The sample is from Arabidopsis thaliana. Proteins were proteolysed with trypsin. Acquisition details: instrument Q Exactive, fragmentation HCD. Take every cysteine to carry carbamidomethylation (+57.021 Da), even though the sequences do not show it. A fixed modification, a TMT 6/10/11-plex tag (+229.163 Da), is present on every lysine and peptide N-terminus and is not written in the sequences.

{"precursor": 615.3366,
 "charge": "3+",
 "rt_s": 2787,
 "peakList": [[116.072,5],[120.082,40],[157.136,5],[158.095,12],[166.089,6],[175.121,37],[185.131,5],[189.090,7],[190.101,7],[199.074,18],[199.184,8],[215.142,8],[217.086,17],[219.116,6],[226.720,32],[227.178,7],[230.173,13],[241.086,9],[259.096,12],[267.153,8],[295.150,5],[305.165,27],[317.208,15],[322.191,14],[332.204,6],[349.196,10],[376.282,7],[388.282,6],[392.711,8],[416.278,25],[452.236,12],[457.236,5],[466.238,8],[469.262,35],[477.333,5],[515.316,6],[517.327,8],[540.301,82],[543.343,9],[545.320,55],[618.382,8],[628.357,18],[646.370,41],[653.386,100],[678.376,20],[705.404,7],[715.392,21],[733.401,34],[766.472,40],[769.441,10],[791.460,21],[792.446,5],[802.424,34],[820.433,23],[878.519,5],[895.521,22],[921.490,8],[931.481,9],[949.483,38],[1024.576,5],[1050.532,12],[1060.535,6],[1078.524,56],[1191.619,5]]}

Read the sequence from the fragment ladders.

At charge 3+, a precursor m/z of 615.3366 gives a neutral mass of 1842.988 Da.

y ladder as read from the C-terminus, with water plus a proton (19.018) as the base:
y1 175.121: +156.103 = R
y2 322.191: +147.070 = F
y3 469.262: +147.071 = F
y4 540.301: +71.039 = A
y5 653.386: +113.085 = L/I
y6 766.472: +113.086 = L/I
y7 895.521: +129.049 = E
y8 1024.576: +129.055 = E
How far from the last y ion to MH+? 819.42 = a gap of unknown composition

Reading the b ions from the N-terminus, with a proton (1.007) as the start:
b1 317.208: +316.201 = S with the terminal +229.16
b2 416.278: +99.070 = V
b3 545.320: +129.042 = E
b4 646.370: +101.050 = T
b5 733.401: +87.031 = S
b6 820.433: +87.032 = S
b7 949.483: +129.050 = E
b8 1078.524: +129.041 = E
b9 1191.619: +113.095 = L/I

The peptide assignment is SVETSSEEILAFFR, for which the calculated mass is 1842.957 Da. The mass differences alone cannot distinguish L from I.

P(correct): 0.99
Ions assigned: [(120.082, "F immonium"), (157.136, "internal LA-CO"), (158.095, "y1-NH3"), (175.121, "y1"), (185.131, "internal LA"), (189.090, "internal TS"), (199.074, "internal SE-H2O"), (199.184, "internal IL-CO"), (217.086, "internal SE"), (219.116, "internal AF"), (227.178, "internal IL"), (230.173, "cleaved tag"), (241.086, "internal EE-H2O"), (259.096, "internal EE"), (267.153, "internal FF-CO"), (295.150, "internal FF"), (305.165, "y2-NH3"), (317.208, "b1"), (322.191, "y2"), (332.204, "internal LAF"), (388.282, "a2"), (416.278, "b2"), (452.236, "y3-NH3"), (469.262, "y3"), (517.327, "a3"), (540.301, "y4"), (545.320, "b3"), (618.382, "a4"), (628.357, "b4-H2O"), (646.370, "b4"), (653.386, "y5"), (705.404, "a5"), (715.392, "b5-H2O"), (733.401, "b5"), (766.472, "y6"), (792.446, "a6"), (802.424, "b6-H2O"), (820.433, "b6"), (895.521, "y7"), (921.490, "a7"), (931.481, "b7-H2O"), (949.483, "b7"), (1024.576, "y8"), (1050.532, "a8"), (1078.524, "b8"), (1191.619, "b9")]